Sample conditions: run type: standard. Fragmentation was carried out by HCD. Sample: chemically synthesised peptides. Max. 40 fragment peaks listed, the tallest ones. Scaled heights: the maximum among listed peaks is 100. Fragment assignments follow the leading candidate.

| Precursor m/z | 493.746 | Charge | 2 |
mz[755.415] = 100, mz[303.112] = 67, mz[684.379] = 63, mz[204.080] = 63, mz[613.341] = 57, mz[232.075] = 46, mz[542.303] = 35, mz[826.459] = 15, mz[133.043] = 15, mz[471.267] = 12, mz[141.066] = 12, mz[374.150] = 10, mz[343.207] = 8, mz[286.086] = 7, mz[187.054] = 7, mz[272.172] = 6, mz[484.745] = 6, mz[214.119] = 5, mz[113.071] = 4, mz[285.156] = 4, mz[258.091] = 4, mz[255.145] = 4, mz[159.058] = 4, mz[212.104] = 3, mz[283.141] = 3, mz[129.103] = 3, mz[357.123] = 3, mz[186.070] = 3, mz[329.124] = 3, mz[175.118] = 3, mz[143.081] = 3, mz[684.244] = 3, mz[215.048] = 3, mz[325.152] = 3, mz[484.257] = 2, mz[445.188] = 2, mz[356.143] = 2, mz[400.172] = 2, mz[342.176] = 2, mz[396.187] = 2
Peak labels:
ion	m/z
a1	133.043
int AA	143.081
y1	175.118
a2	204.080
int AAA	214.119
b2	232.075
y2-NH3	255.145
y2	272.172
int AAAA	285.156
b3	303.112
int AAAQ	342.176
y3	343.207
b4	374.150
b5	445.188
y4	471.267
prec-H2O++	484.745
y5	542.303
y6	613.341
y7	684.379
y8	755.415
y9	826.459
Peptide matches: {"C[+57.0215]AAAAAQAPR": "99%"}
Formula: C39H67N15O13S
Calculated monoisotopic mass: 985.4763 Da
Share of listed intensity explained: 88%
Bond coverage: 9 of 9
Observed mass: 985.477 Da